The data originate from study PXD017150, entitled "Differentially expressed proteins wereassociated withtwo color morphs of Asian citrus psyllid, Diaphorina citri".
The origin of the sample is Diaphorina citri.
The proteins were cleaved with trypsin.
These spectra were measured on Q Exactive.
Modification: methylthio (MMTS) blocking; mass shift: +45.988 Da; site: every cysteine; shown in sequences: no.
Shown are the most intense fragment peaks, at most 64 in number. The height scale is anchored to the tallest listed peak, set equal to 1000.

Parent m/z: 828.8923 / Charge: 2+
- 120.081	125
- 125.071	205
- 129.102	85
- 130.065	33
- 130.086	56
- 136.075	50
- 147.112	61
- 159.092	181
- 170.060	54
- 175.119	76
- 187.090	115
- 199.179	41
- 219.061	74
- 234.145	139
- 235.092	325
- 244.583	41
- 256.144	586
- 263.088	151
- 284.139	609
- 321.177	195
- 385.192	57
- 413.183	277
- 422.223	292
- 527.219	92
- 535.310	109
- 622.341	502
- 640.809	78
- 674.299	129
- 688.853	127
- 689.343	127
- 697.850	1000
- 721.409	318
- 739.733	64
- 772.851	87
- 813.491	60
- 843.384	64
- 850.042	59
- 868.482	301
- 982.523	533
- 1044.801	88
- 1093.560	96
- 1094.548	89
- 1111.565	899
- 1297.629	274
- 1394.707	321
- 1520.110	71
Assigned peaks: y1 at 147.112, y2 at 234.145, y3 at 321.177, y4 at 422.223, y5 at 535.310, y6 at 622.341, y7 at 721.409, y8 at 868.482, y9 at 982.523, y10 at 1111.565, y11 at 1297.629, y12 at 1394.707, y12(2+) at 697.850, b2 at 263.088, y1-H2O at 129.102, y1-NH3 at 130.086, y10-H2O at 1093.560, y10-NH3 at 1094.548, y11-NH3(2+) at 640.809, y12-H2O(2+) at 688.853, y12-NH3(2+) at 689.343, a2 at 235.092, int. PW-CO at 256.144, int. PW at 284.139, int. PWE at 413.183, F immonium at 120.081, W immonium at 159.092
Likeliest peptide: ICPWENFVSLTSSK
Conf.: 99%
Competing matches: none close
Modified residues: only the fixed ones
Calculated mass: 1655.7688 Da
Precursor error: +0.8 ppm
Intensity explained: 84%
Bond coverage: 12 of 13
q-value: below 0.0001
Neutral mass: 1655.770 Da